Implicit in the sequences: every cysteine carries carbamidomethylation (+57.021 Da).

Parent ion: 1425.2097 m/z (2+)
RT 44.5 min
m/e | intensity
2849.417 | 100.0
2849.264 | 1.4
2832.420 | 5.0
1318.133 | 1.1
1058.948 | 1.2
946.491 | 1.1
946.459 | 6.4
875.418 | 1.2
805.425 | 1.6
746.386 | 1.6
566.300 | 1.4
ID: LTVLFDDNNTTIDGVATIAETGDQVAR
Certainty: 0.60
Other possibilities: none of these (0.40)
Precursor neutral mass: 2848.405 Da
Fragment assignments: prec 2849.42, y9 946.46, y7 746.39, y8 875.42, y25++ 1318.13

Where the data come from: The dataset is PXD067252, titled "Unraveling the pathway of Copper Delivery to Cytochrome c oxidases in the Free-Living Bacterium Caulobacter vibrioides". Species: Caulobacter vibrioides NA1000. Experimental condition: strain: NA1000; material: whole cells. Cleaved with trypsin. The spectra were recorded on timsTOF Pro.